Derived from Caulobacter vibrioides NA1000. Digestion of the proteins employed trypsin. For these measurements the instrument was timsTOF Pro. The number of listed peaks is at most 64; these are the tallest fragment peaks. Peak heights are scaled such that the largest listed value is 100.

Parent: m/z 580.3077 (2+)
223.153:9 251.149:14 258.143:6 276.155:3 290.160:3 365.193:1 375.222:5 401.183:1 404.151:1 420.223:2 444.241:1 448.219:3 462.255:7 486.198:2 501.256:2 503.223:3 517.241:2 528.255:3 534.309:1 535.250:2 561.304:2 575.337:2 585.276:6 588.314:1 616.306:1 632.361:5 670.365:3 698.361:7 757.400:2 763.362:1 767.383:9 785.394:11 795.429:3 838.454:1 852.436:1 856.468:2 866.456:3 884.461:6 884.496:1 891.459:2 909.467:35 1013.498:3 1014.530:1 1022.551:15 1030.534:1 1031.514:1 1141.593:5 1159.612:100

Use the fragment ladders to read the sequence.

The precursor sits at m/z 580.3077 with charge 2+, so the neutral mass is 1158.601 Da.

Reading from the C-terminal end, the y series starts at water plus a proton (19.018):
y2 276.155: +257.137 = tentatively E + K, or R + T, order unknown
y3 375.222: +99.067 = V
y4 462.255: +87.033 = S
y5 575.337: +113.082 = L/I
y6 632.361: +57.024 = G
y7 795.429: +163.068 = Y
y8 852.436: +57.007 = G
y9 909.467: +57.031 = G
y10 1022.551: +113.084 = L/I
Interval from the last y ion to the full peptide (MH+): 137.06 = H

b series (read from the N-terminus; start 1.007, a proton):
b2 251.149: +250.142 = tentatively H + L/I, order unknown
b? 365.193: +114.044 = a mass that would fit N, or G + G
b? 528.255: +163.062 = Y
b? 585.276: +57.021 = G
b? 698.361: +113.085 = L/I
b? 785.394: +87.033 = S
b? 884.461: +99.067 = V
b? 1013.498: +129.037 = E
How far from the last b ion to MH+ minus water? 128.10 = K

HLGGYGLSVEK matches; calculated mass 1158.603 Da. The mass differences alone cannot distinguish L from I.

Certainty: very high
Explained peaks: 1159.612 precursor, 909.467 y9, 1022.551 y10, 251.149 b2, 785.394 b8, 767.383 b8-H2O, 223.153 a2, 462.255 y4, 698.361 b7, 258.143 y2-H2O, 884.461 b9, 585.276 b6, 632.361 y6, 375.222 y3, 866.456 b9-H2O, 290.160 b3-H2O, 528.255 b5, 1013.498 b10, 276.155 y2, 670.365 a7, 795.429 y7, 891.459 y9-H2O, 856.468 a9, 575.337 y5, 757.400 a8, 852.436 y8, 444.241 y4-H2O, 365.193 b4